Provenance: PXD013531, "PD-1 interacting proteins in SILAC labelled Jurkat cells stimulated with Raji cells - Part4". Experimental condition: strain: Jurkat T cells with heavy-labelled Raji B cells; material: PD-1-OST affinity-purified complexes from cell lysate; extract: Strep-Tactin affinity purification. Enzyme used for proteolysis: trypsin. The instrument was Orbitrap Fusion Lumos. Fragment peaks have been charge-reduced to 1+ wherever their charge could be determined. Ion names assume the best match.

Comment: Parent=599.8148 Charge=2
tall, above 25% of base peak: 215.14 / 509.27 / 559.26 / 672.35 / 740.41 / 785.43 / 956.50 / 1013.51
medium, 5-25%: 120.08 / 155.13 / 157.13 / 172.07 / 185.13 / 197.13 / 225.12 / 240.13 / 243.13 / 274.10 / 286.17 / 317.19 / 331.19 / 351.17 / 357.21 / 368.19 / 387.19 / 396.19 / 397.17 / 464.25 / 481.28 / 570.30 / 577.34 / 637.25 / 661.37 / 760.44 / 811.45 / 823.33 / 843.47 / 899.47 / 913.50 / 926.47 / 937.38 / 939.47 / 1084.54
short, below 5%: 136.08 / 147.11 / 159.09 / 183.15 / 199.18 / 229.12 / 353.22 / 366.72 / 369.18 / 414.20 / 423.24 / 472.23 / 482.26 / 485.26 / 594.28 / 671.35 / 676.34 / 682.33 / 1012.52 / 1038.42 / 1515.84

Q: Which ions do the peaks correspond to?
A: y9 (956.50), y6 (672.35), y5 (559.26), a2 (215.14), y7 (785.43), b5-H2O (509.27), b4-H2O (396.19), internal GN (172.07), b2-H2O (225.12), y8 (899.47), b2 (243.13), y9-NH3 (939.47), y3 (357.21), y2 (286.17), internal ISDA (387.19), internal SDA (274.10), y1 (155.13), b4-NH3 (397.17), b4 (414.20), y4 (472.23)

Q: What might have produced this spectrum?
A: EIGNIISDAMK(+8.01) [99%]